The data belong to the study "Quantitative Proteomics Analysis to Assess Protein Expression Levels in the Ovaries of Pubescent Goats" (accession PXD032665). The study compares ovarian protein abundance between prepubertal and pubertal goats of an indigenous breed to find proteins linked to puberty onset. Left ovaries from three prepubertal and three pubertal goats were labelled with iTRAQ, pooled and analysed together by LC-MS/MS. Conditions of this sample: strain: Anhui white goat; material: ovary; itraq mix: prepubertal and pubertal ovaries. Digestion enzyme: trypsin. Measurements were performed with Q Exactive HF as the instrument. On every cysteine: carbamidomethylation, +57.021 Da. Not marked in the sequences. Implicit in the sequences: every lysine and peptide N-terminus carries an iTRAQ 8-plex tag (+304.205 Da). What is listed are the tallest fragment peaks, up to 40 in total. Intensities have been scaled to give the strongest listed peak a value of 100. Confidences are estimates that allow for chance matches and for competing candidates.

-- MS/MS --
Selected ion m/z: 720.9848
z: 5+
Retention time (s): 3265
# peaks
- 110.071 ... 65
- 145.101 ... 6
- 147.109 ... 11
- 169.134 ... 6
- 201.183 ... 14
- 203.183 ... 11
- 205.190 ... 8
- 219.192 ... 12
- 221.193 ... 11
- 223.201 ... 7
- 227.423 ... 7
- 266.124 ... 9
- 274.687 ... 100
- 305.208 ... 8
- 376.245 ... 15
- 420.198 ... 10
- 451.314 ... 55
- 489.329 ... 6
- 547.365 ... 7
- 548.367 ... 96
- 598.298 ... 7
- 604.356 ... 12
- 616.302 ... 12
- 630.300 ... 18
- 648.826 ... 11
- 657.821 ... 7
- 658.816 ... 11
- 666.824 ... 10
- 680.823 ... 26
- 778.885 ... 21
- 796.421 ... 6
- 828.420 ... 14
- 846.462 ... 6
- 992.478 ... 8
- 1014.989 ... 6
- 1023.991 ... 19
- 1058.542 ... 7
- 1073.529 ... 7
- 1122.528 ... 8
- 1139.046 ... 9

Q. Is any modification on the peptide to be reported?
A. Yes, modified as follows: oxidation on M6.

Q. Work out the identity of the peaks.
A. H immonium at 110.071, internal-HQ at 266.124, y2(2+) at 274.687, cleaved tag at 305.208, b1 at 376.245, y1 at 451.314, b2 at 489.329, y2 at 548.367, b3 at 604.356, b8(2+) at 630.300, b9(2+) at 680.823, b11(2+) at 778.885, b12(2+) at 828.420, b5 at 846.462, b15-H2O(2+) at 1014.989, b15(2+) at 1023.991, b7-CH4SO at 1058.542, b16(2+) at 1073.529, b7 at 1122.528, b17(2+) at 1139.046

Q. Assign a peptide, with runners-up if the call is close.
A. ALDQNM(ox)EHTPVVFEDVMLHQATLLPK (confidence 0.99)

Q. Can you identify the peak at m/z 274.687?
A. The identity of the m/z 274.687 peak is y2(2+): the last 2 residues (PK), charge 2+.

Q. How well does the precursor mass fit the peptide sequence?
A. Computed m/z 720.9861, giving -1.8 ppm error.

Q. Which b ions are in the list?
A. b1, b2, b3, b5, b7, b8, b9, b11, b12, b15, b16 and b17.

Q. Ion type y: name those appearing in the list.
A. y1 and y2.